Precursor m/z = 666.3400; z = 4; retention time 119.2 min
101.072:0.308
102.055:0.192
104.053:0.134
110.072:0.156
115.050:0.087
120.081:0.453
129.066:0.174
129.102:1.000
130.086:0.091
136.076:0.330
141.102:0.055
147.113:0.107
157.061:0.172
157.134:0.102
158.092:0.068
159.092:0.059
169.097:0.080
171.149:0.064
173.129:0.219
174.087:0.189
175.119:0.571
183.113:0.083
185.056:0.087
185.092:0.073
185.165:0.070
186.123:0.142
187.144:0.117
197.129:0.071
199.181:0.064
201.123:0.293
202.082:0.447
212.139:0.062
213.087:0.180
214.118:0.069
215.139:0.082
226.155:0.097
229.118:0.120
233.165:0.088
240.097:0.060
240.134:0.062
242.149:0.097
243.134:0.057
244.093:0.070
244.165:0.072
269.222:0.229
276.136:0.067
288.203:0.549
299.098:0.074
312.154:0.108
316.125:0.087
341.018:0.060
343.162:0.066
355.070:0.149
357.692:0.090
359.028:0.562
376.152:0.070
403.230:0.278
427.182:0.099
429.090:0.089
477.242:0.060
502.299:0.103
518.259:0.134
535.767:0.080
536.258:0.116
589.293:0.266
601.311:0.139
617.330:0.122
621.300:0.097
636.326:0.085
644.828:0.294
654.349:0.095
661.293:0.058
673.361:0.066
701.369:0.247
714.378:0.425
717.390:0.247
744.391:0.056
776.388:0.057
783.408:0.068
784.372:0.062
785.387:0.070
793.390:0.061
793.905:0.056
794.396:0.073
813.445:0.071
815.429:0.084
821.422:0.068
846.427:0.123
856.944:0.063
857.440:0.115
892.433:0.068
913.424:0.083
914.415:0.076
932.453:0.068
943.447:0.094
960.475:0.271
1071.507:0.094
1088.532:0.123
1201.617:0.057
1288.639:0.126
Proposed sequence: NSNVETLKM[Oxidation]EVISLQNEKADLDR, 98%
Modified residues: oxidation on M9; Molecular formula: C110H188N32O42S; Matched intensity: 35%; Backbone bonds with an ion: 15 of 22; Protein: DNA repair protein RAD50 (RAD50, Q92878); Residues whose order the peaks leave open: N1-S2, V4-T6, L7-M9, E10-V11, L21-D22
Interpreted peaks:
Q immonium: 101.072
E immonium: 102.055
M immonium: 104.053
y1-17: 158.092
a2: 174.087
y1: 175.119
b2-17: 185.056
b2: 202.082
b3-17: 299.098
b3: 316.125
internal NVE: 343.162
internal M[Oxidation]EV: 376.152
y3: 403.230
y4: 518.259
y9-18(2+): 535.767
y9-17(2+): 536.258
y5: 589.293
y10(2+): 601.311
y11(2+): 644.828
y17(3+): 673.361
y12(2+): 701.369
y6: 717.390
y14(2+): 815.429
y7: 846.427
y8-17: 943.447
y8: 960.475
y9-17: 1071.507
y9: 1088.532
y10: 1201.617
y11: 1288.639

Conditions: The biological source of the sample is Homo sapiens. Sample conditions: material: peripheral blood mononuclear cells; treatment: inflammatory stimulation; extract: nuclear proteins; method: Q Exactive LC-MS/MS. Proteins were proteolysed with trypsin. Fragmentation was carried out by HCD.